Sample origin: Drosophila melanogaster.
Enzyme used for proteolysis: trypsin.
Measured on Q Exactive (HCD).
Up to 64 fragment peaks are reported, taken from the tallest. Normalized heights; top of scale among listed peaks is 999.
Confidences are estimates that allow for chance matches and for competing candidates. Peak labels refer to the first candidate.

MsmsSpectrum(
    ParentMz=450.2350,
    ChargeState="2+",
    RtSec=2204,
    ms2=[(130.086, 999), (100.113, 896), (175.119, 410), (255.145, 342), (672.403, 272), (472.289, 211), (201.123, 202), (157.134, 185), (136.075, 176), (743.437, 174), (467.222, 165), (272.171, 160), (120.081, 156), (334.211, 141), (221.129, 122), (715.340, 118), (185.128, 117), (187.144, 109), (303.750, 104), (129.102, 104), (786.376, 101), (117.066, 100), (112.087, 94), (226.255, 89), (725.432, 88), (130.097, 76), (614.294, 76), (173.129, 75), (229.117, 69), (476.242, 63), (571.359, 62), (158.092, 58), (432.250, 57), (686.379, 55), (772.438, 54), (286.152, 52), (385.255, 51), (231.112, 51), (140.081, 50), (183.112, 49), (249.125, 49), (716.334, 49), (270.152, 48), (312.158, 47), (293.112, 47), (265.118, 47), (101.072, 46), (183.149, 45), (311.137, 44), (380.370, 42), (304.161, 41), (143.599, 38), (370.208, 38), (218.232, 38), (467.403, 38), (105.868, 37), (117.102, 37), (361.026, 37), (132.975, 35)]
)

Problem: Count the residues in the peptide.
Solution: 7 amino acid residues.

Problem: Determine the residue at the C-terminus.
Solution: Arginine, R.

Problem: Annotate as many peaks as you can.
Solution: 112.087: R-NH3 immonium, 120.081: F immonium, 136.075: Y immonium, 157.134: a2, 158.092: y1-NH3, 175.119: y1, 185.128: b2, 286.152: y2-H2O, 304.161: y2, 467.222: y3, 614.294: y4, 715.340: y5, 786.376: y6

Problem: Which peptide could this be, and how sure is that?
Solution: LATFYER (prob. 99%)

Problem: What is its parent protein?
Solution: V-type proton ATPase catalytic subunit A isoform 1 (Vha68-1, P48602), residues 379 to 385.

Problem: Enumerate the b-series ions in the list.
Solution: b2.

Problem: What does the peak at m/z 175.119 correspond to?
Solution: The signal at m/z 175.119 is annotated y1: the last residue (R), charge 1+.